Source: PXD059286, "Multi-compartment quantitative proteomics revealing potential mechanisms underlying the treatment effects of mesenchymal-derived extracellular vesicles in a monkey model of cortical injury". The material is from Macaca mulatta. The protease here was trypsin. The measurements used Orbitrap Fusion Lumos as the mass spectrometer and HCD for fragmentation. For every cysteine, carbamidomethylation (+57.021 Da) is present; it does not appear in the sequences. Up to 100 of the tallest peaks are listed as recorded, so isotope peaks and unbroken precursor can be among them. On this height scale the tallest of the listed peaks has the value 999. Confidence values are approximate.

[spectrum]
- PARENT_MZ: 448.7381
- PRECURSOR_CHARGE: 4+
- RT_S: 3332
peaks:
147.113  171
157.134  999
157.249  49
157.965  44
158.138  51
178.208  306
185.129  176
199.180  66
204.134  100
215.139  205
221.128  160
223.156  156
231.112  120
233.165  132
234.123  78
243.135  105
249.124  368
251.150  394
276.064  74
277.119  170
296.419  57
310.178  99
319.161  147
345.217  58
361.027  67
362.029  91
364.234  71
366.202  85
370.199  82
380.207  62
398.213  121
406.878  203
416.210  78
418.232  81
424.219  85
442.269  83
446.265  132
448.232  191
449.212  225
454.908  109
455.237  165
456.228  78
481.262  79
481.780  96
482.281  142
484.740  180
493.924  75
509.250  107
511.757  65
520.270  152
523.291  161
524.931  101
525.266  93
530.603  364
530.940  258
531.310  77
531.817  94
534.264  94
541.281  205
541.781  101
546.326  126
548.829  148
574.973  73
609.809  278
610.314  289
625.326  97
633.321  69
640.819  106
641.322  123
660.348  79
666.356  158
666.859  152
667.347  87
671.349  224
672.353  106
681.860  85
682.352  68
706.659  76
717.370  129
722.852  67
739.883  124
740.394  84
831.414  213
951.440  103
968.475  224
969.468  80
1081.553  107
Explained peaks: y1 = 147.113; y2 = 310.178; y3 = 424.219; y4 = 523.291; y5 = 660.348; y6 = 717.370; y7 = 831.414; y7^2 = 416.210; y8 = 968.475; y8^2 = 484.740; y9 = 1081.553; y9^2 = 541.281; y10^2 = 609.809; y10^3 = 406.878; y11^2 = 666.356; y12^2 = 739.883; b2 = 185.129; b8^2 = 481.262; y8-17 = 951.440; a2 = 157.134; internal LHL = 364.234; a2 M+1 = 158.138; y9^2 M+1 = 541.781; y10^2 M+1 = 610.314; y11^2 M+1 = 666.859
Suggested sequence: ALEFLHLHNGHVNYK
ID confidence: 0.99
Modifications: none
Error: +0.9 ppm
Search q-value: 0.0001
From protein: Phosphatidylinositol-glycan-specific phospholipase D (GPLD1, F7H5Q6)
Position in protein: 43-57